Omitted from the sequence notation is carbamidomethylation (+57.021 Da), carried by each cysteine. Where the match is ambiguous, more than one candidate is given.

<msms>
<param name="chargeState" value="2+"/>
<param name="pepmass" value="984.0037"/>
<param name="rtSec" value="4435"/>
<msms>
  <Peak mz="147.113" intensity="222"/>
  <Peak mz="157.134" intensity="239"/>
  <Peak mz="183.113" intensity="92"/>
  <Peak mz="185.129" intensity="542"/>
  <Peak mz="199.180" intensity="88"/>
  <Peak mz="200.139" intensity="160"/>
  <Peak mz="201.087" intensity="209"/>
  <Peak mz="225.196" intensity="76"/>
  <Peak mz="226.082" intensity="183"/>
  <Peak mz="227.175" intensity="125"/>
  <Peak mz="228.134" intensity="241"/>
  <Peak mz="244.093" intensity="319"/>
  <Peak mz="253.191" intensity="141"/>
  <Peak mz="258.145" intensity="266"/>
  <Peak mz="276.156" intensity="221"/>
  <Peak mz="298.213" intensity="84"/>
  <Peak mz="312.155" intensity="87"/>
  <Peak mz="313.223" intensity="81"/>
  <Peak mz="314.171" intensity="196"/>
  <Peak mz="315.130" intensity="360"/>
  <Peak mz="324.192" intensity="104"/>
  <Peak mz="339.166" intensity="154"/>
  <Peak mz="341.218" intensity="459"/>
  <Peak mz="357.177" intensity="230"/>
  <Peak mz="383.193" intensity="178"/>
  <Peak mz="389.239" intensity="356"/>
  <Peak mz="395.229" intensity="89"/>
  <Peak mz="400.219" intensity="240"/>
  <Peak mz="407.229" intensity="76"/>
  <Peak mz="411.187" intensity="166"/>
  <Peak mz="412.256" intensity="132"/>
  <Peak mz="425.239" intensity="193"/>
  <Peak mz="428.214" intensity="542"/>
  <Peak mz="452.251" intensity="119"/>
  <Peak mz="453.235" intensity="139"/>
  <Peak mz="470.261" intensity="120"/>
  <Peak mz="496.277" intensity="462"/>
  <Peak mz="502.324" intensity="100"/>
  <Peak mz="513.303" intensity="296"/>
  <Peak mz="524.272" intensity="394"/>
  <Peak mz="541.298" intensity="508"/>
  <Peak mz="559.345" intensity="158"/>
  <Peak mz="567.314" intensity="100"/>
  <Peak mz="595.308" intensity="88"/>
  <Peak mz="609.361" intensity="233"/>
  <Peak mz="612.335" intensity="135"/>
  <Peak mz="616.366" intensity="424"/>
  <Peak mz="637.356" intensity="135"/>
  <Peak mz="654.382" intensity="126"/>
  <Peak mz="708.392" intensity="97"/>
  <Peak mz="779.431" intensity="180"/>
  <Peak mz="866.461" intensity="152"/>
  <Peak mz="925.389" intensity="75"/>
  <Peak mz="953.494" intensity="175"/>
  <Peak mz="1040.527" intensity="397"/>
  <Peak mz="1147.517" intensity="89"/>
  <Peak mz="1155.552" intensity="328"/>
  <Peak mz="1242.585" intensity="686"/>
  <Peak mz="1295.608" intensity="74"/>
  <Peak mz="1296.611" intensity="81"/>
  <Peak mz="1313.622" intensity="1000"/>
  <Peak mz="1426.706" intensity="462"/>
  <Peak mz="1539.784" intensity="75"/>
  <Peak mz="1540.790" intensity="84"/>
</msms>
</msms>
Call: LAENLLASDSSSYGGIIEK (prob. 99%)
Modifications: none; Molecular formula: C85H139N21O32; Share of listed intensity explained: 82%; Backbone bonds with an ion: 17 of 18; Residues whose order the peaks leave open: L1-A2
What each peak is: y1+ 147.11, y2+ 276.16, y3+ 389.24, y4+ 502.32, y5+ 559.35, y6+ 616.37, y7+ 779.43, y8+ 866.46, y9+ 953.49, y10+ 1040.53, y11+ 1155.55, y12+ 1242.59, y13+ 1313.62, y14+ 1426.71, y15+ 1539.78, b2+ 185.13, b3+ 314.17, b4+ 428.21, b5+ 541.30, b6+ 654.38, y2-H2O+ 258.15, y13-H2O+ 1295.61, b4-NH3+ 411.19, b5-NH3+ 524.27, b6-NH3+ 637.36, b7-NH3+ 708.39, a2+ 157.13, a4+ 400.22, a5+ 513.30, internal LL-CO 199.18, internal NL-CO 200.14, internal AE 201.09, internal EN-H2O 226.08, internal LL 227.18, internal NL 228.13, internal EN 244.09, internal LLA 298.21, internal AEN 315.13, internal ENL-H2O 339.17, internal NLL 341.22, internal ENL 357.18, internal NLLA 412.26, internal ENLL 470.26, y13-H2O+ iso1 1296.61, y15+ iso1 1540.79

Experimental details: The proteins had been digested by trypsin. Data acquired on Q Exactive.